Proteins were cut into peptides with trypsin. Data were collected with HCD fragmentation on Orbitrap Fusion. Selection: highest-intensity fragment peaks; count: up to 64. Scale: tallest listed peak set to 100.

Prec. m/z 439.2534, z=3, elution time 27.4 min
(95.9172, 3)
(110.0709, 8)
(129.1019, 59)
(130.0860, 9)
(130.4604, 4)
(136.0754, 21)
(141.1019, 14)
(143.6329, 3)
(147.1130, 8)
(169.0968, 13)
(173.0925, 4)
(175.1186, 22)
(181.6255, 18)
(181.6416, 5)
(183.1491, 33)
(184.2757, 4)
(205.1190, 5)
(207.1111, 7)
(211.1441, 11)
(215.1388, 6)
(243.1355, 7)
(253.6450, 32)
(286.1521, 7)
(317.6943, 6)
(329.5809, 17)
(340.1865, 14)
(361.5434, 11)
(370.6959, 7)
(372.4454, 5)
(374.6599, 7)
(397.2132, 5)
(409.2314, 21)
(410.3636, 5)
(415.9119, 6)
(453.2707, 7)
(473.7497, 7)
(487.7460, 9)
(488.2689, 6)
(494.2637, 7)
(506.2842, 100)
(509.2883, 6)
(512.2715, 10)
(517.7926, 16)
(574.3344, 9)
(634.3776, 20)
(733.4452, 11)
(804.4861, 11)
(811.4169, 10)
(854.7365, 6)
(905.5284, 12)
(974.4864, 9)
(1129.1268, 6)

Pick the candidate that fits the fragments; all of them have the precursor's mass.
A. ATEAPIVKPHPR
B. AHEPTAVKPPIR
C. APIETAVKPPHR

C = APIETAVKPPHR.

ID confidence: secure, 99%
Fragment annotation: 506.2842 -> y4 | 183.1491 -> internal PI-CO | 253.6450 -> y4++ | 175.1186 -> y1 | 409.2314 -> y3 | 634.3776 -> y5 | 517.7926 -> y9++ | 141.1019 -> a2 | 340.1865 -> internal PIE | 169.0968 -> b2 | 905.5284 -> y8 | 804.4861 -> y7 | 733.4452 -> y6 | 211.1441 -> internal PI | 512.2715 -> b5 | 574.3344 -> y10++ | 110.0709 -> Imm-H | 243.1355 -> internal IE | 494.2637 -> b5-H2O | 453.2707 -> y8++ | 215.1388 -> internal IE-CO | 317.6943 -> y5++ | 205.1190 -> y3++ | 173.0925 -> internal TA